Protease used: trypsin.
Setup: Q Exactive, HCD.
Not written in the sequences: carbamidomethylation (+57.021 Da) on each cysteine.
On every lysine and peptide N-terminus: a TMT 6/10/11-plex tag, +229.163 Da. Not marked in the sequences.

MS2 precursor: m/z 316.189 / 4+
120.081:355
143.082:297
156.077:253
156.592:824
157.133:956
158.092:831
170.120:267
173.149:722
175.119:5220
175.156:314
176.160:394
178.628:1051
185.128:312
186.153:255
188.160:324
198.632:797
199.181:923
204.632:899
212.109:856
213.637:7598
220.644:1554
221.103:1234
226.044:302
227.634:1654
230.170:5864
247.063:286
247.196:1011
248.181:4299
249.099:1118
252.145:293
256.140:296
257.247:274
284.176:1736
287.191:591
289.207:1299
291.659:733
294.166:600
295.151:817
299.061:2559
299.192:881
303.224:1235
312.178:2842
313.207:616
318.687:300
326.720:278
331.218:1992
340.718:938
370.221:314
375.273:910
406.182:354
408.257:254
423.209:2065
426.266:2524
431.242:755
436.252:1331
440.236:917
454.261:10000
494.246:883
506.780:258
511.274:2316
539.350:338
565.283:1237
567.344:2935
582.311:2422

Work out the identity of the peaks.
143.082 = int AA | 156.592 = y2++ | 157.133 = int LA-CO | 158.092 = y1-NH3+ | 175.119 = y1+ | 185.128 = int LA | 212.109 = y3-NH3++ | 227.634 = b2++ | 230.170 = tag ion | 256.140 = y4++ | 284.176 = b3++ | 289.207 = a1+ | 291.659 = y5++ | 294.166 = y2-H2O+ | 295.151 = y2-NH3+ | 312.178 = y2+ | 340.718 = b4++ | 423.209 = y3-NH3+ | 426.266 = a2+ | 436.252 = b2-H2O+ | 440.236 = y3+ | 454.261 = b2+ | 494.246 = y4-NH3+ | 511.274 = y4+ | 539.350 = a3+ | 565.283 = y5-NH3+ | 567.344 = b3+ | 582.311 = y5+

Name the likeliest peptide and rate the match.
SHLLAAQHR (confident)

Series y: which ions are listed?
y1, y2, y3, y4 and y5.

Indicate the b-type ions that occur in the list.
b2, b3 and b4.